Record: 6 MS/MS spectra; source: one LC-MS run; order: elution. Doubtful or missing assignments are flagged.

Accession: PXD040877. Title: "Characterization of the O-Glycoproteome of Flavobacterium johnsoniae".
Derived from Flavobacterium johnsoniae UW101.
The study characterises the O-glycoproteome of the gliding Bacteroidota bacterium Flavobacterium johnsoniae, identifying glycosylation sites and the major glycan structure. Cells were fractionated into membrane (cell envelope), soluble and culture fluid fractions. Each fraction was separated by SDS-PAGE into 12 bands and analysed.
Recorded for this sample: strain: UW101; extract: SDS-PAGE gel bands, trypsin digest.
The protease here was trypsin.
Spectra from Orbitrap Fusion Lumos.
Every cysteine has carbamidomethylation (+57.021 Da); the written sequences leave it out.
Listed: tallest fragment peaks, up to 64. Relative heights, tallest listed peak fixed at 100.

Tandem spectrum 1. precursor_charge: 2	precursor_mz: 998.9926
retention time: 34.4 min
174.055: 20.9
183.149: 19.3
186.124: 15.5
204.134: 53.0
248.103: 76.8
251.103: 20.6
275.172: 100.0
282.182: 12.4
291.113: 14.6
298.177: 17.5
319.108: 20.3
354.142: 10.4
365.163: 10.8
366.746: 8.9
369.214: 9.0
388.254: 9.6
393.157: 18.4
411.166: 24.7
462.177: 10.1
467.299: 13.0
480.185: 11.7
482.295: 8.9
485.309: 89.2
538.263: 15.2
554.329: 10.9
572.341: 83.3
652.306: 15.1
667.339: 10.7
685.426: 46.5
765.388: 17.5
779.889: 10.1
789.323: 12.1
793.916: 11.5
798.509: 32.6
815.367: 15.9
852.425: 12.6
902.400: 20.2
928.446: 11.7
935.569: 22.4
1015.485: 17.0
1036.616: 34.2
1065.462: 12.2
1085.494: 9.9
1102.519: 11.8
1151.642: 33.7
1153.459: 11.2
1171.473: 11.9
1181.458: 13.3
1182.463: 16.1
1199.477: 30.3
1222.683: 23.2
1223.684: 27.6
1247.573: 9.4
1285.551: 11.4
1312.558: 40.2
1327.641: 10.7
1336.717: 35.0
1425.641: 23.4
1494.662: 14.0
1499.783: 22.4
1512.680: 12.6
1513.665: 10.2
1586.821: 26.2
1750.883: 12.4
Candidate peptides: {"GW(kyn)YSYNADTHIISPIAGK": 0.90}
Fragment annotation: 204.134 -> y2, 275.172 -> y3, 388.254 -> y4, 485.309 -> y5, 572.341 -> y6, 685.426 -> y7, 798.509 -> y8, 935.569 -> y9, 1036.616 -> y10, 1151.642 -> y11, 1222.683 -> y12, 1336.717 -> y13, 1499.783 -> y14, 1586.821 -> y15, 793.916 -> y15++, 248.103 -> b2, 411.166 -> b3, 1199.477 -> b10, 1312.558 -> b11, 1425.641 -> b12, 1512.680 -> b13, 186.124 -> y2-H2O, 554.329 -> y6-H2O, 393.157 -> b3-H2O, 480.185 -> b4-H2O, 1181.458 -> b10-H2O, 1494.662 -> b13-H2O, 251.103 -> int YS, 282.182 -> int PIA, 298.177 -> int ISP, 354.142 -> int DTH, 369.214 -> int SPIA, 1182.463 -> b10-H2O isotope, 1223.684 -> y12 isotope

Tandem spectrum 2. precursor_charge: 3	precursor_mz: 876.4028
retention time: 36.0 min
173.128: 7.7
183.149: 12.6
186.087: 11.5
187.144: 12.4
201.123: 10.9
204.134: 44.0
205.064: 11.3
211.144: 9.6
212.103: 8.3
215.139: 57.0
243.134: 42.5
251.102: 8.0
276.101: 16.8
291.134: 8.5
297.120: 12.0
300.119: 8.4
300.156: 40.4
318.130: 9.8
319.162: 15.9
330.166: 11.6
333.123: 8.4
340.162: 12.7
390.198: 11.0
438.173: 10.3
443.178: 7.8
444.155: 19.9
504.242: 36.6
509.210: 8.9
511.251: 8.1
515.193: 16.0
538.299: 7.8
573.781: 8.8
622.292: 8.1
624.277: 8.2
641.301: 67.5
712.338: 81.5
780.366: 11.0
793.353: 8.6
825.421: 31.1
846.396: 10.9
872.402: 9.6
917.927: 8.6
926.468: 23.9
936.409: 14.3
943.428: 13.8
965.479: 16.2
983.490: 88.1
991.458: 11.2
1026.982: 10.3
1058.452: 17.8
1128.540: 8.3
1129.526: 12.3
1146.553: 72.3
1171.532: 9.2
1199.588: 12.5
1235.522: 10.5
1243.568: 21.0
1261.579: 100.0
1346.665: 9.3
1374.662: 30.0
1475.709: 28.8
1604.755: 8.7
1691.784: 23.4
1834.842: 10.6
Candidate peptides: {"IEGAGM(ox)AFE(me)SETIDYGTIAHNADGK": 0.90}
Fragment annotation: 204.134 -> y2, 319.162 -> y3, 390.198 -> y4, 504.242 -> y5, 641.301 -> y6, 712.338 -> y7, 825.421 -> y8, 926.468 -> y9, 983.490 -> y10, 1146.553 -> y11, 573.781 -> y11++, 1261.579 -> y12, 1374.662 -> y13, 1475.709 -> y14, 1604.755 -> y15, 1691.784 -> y16, 846.396 -> y16++, 1834.842 -> y17, 917.927 -> y17++, 991.458 -> y18++, 1026.982 -> y19++, 243.134 -> b2, 300.156 -> b3, 793.353 -> b8, 936.409 -> b9, 624.277 -> y6-NH3, 965.479 -> y10-H2O, 1128.540 -> y11-H2O, 1129.526 -> y11-NH3, 1243.568 -> y12-H2O, 622.292 -> y12-H2O++, 511.251 -> b6-CH4SO, 1235.522 -> b12-H2O, 215.139 -> a2, 186.087 -> int NA, 205.064 -> int GM(ox), 276.101 -> int AGM(ox), 291.134 -> int FE(me), 300.119 -> int SET-H2O, 318.130 -> int SET, 330.166 -> int TID, 333.123 -> int GAGM(ox), 438.173 -> int HNAD, 509.210 -> int M(ox)AFE(me)

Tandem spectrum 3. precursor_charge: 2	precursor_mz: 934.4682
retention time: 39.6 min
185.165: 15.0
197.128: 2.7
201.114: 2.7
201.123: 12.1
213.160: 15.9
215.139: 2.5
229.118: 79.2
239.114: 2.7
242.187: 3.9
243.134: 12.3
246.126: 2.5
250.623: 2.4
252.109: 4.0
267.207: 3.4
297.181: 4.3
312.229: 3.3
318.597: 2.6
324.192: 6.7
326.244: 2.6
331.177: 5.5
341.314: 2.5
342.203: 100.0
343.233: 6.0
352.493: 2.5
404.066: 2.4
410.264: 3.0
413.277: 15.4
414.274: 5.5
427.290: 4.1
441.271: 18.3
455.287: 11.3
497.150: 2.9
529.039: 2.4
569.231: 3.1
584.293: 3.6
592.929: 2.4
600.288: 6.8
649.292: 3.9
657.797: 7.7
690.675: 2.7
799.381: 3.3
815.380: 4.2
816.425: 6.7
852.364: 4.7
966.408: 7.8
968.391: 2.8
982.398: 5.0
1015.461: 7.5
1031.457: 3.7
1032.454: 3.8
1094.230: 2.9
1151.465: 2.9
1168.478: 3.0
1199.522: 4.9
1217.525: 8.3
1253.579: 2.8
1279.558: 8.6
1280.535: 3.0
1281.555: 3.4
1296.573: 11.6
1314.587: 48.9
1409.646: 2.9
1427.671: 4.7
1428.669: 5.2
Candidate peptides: {"VELVLPWTDNTHNW(ox)K": 0.65}
Fragment annotation: 600.288 -> y4, 815.380 -> y6, 1031.457 -> y8, 1217.525 -> y9, 1314.587 -> y10, 657.797 -> y10++, 1427.671 -> y11, 229.118 -> b2, 342.203 -> b3, 441.271 -> b4, 331.177 -> y2-H2O, 1199.522 -> y9-H2O, 1296.573 -> y10-H2O, 324.192 -> b3-H2O, 201.123 -> a2, 413.277 -> a4, 185.165 -> int LV-CO, 213.160 -> int LV, 215.139 -> int EL-CO, 239.114 -> int TH, 243.134 -> int EL, 252.109 -> int HN, 326.244 -> int LVL, 455.287 -> int ELVL, 1032.454 -> y8 isotope, 1428.669 -> y11 isotope

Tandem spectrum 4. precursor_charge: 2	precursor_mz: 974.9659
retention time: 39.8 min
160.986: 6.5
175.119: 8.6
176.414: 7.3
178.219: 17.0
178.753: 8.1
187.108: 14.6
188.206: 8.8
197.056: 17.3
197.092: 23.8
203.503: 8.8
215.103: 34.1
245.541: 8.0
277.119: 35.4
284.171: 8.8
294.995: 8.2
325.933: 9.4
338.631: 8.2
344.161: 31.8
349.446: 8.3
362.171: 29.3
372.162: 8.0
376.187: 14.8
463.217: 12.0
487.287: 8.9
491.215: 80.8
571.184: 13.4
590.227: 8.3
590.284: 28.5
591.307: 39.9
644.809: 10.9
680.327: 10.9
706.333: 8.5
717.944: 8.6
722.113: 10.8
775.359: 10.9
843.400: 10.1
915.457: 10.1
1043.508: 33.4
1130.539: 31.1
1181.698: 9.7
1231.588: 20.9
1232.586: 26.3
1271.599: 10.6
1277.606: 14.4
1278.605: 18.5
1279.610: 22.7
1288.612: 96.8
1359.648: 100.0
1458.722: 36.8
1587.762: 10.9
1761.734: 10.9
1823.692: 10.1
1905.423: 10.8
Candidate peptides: {"(+26)-STFEVAGTSTVHDWVMR": 0.85}
Fragment annotation: 175.119 -> y1, 591.307 -> y4, 706.333 -> y5, 843.400 -> y6, 1043.508 -> y8, 1130.539 -> y9, 1231.588 -> y10, 1288.612 -> y11, 644.809 -> y11++, 1359.648 -> y12, 680.327 -> y12++, 1458.722 -> y13, 1587.762 -> y14, 215.103 -> b2, 362.171 -> b3, 491.215 -> b4, 590.284 -> b5, 197.092 -> b2-H2O, 344.161 -> b3-H2O, 187.108 -> a2, 463.217 -> a4, 277.119 -> int FE, 376.187 -> int FEV, 1232.586 -> y10 isotope

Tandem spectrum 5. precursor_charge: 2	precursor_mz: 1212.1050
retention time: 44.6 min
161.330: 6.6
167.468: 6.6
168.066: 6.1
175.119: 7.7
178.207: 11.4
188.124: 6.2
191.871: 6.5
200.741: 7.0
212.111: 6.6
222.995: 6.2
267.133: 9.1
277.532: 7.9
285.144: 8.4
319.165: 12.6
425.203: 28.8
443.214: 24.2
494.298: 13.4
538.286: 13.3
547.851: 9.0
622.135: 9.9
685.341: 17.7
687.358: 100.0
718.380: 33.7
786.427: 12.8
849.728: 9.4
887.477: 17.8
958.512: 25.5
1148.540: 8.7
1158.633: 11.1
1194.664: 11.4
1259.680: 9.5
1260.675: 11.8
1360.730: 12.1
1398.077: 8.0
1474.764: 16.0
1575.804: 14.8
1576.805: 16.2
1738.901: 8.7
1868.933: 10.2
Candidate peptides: {"(ac)-IEGTIEYTNTTTVATVPQWTR": 0.85}
Fragment annotation: 175.119 -> y1, 687.358 -> y5, 786.427 -> y6, 887.477 -> y7, 958.512 -> y8, 1158.633 -> y10, 1259.680 -> y11, 1360.730 -> y12, 1474.764 -> y13, 1575.804 -> y14, 1738.901 -> y15, 285.144 -> b2, 443.214 -> b4, 685.341 -> b6, 267.133 -> b2-H2O, 425.203 -> b4-H2O, 538.286 -> b5-H2O, 1260.675 -> y11 isotope, 1576.805 -> y14 isotope

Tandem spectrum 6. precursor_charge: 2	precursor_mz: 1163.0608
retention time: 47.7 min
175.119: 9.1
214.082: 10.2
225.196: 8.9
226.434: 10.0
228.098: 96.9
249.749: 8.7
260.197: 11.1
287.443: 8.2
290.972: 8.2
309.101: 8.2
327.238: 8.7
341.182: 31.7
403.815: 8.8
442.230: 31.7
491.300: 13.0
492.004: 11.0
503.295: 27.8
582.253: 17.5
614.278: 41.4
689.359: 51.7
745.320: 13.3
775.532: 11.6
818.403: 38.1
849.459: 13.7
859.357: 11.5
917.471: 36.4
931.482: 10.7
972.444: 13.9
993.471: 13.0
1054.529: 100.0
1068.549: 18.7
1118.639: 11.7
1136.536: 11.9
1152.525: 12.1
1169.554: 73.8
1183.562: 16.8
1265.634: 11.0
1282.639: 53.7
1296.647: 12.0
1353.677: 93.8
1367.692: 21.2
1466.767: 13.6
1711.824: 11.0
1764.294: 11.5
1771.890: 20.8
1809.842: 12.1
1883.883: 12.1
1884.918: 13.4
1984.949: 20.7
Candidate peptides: {"(+26)-SNITGDMNIAIDHVEGELTNR": 0.85}
Fragment annotation: 175.119 -> y1, 503.295 -> y4, 689.359 -> y6, 818.403 -> y7, 917.471 -> y8, 1054.529 -> y9, 1169.554 -> y10, 1282.639 -> y11, 1353.677 -> y12, 1466.767 -> y13, 1883.883 -> y17, 1984.949 -> y18, 228.098 -> b2, 341.182 -> b3, 442.230 -> b4, 614.278 -> b6, 745.320 -> b7, 859.357 -> b8, 972.444 -> b9, 1152.525 -> y10-NH3, 1809.842 -> y16-NH3